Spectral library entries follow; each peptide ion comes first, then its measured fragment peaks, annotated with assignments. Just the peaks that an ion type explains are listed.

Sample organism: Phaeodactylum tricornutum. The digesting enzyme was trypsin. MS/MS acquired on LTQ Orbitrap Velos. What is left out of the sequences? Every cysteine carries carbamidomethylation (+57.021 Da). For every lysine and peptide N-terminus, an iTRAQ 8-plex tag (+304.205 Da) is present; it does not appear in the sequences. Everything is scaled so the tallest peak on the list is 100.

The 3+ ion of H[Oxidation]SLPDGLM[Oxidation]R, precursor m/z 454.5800
110.0710	13	imm. H
175.1190	5	y1
229.6350	36	b1^2
264.1460	36	b2-H2O^2
273.1510	69	b2^2
320.6890	37	b3-H2O^2
329.6930	35	b3^2
352.6730	47	y6^2
409.2150	4	y7^2
428.2620	4	y4-CH4SO
433.2420	22	p-CH4SO^3
435.7340	4	b5^2
448.5720	36	p-H2O^3
492.2590	12	y4
527.2880	2	b2-H2O
607.2870	6	y5
640.3410	29	y6-CH4SO
704.3390	100	y6
817.4240	7	y7
840.4560	4	y8-CH4SO
904.4530	15	y8
How sure: 0.90